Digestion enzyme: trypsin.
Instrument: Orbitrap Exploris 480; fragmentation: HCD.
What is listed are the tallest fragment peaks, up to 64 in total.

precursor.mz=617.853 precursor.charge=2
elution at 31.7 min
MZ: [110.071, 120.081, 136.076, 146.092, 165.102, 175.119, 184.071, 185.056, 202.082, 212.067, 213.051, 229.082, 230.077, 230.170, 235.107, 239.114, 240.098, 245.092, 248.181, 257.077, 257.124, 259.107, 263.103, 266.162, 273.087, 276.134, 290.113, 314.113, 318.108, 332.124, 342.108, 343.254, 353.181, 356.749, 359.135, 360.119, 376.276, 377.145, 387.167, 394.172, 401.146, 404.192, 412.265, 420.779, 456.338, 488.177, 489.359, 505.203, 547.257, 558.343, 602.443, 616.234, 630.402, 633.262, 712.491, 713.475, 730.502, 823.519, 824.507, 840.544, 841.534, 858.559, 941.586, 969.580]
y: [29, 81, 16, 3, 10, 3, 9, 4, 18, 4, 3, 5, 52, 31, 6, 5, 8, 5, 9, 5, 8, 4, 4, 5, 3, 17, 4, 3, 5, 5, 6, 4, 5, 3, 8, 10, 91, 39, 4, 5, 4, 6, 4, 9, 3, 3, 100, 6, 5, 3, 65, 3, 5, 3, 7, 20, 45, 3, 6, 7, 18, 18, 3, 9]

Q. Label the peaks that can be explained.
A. y1 +K[+229.1629] = 376.276 | y2 +L = 489.359 | y3 +L = 602.443 | y4 +Q = 730.502 | y5 +Q = 858.559 | b2 +ND = 230.077 | b3 +F = 377.145 | b4 +Q = 505.203 | b5 +Q = 633.262 | y4-H2O = 712.491 | y4-NH3 = 713.475 | y5-NH3 = 841.534 | b2-H2O = 212.067 | b2-NH3 = 213.051 | b3-H2O = 359.135 | b3-NH3 = 360.119 | b4-NH3 = 488.177 | b5-NH3 = 616.234 | a2 = 202.082 | internal DF-CO = 235.107 | internal QQ = 257.124 | internal DF = 263.103 | internal FQ = 276.134 | internal FQQ = 404.192 | imm F = 120.081 | intact tag = 230.170

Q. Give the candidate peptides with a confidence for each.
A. NDFQQLLK[+229.1629]
Match confidence: 99%